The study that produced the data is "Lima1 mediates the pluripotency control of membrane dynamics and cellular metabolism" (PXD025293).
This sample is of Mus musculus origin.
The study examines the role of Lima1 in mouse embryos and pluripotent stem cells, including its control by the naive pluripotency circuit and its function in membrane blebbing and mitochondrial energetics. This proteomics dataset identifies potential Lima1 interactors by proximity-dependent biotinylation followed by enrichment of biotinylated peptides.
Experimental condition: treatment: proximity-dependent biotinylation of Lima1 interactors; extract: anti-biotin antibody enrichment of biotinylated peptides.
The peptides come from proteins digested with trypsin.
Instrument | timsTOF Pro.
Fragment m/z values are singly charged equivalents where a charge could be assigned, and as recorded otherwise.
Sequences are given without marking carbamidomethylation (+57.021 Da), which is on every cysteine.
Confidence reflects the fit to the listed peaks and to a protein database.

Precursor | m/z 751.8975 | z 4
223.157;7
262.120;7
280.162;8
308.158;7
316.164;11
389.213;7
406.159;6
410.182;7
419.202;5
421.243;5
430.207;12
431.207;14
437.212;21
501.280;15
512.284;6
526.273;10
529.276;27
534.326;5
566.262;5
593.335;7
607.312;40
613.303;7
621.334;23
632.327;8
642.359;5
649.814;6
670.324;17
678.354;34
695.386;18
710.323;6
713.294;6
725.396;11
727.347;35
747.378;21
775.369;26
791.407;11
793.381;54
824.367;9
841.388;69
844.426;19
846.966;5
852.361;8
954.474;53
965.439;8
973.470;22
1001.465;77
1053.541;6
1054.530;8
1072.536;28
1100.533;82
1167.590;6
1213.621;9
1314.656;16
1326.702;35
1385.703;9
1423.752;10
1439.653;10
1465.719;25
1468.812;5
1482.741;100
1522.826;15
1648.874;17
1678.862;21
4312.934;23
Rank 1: HIADLAGN(-nh3)PEVILPVPAFNVINGGSHAGNK
Est. probability: 75%
Next best: nothing close
Ion assignments:
223.157;7 = a(2)
262.120;7 = int FN
280.162;8 = unknown
308.158;7 = unknown
316.164;11 = int PAF
389.213;7 = y(4)
406.159;6 = unknown
410.182;7 = unknown
419.202;5 = b(4)-H2O
421.243;5 = unknown
430.207;12 = int PAFN
431.207;14 = unknown
437.212;21 = b(4)
501.280;15 = unknown
512.284;6 = int PVPAF
526.273;10 = y(5)
529.276;27 = int PAFNV
534.326;5 = unknown
566.262;5 = unknown
593.335;7 = a(6)
607.312;40 = b(12)²⁺
613.303;7 = y(6)
621.334;23 = b(6)
632.327;8 = unknown
642.359;5 = int PAFNVI
649.814;6 = unknown
670.324;17 = y(7)
678.354;34 = b(7)
695.386;18 = unknown
710.323;6 = y(8)-NH3
713.294;6 = unknown
725.396;11 = unknown
727.347;35 = y(8)
747.378;21 = a(8)
775.369;26 = b(8)
791.407;11 = y(16)²⁺
793.381;54 = unknown
824.367;9 = y(9)-NH3
841.388;69 = y(9)
844.426;19 = unknown
846.966;5 = unknown
852.361;8 = unknown
954.474;53 = y(10)
965.439;8 = unknown
973.470;22 = a(10)
1001.465;77 = b(10)
1053.541;6 = y(11)
1054.530;8 = unknown
1072.536;28 = a(11)
1100.533;82 = b(11)
1167.590;6 = y(12)
1213.621;9 = b(12)
1314.656;16 = y(13)
1326.702;35 = b(13)
1385.703;9 = unknown
1423.752;10 = b(14)
1439.653;10 = unknown
1465.719;25 = y(15)-NH3
1468.812;5 = unknown
1482.741;100 = y(15)
1522.826;15 = b(15)
1648.874;17 = unknown
1678.862;21 = y(17)
4312.934;23 = unknown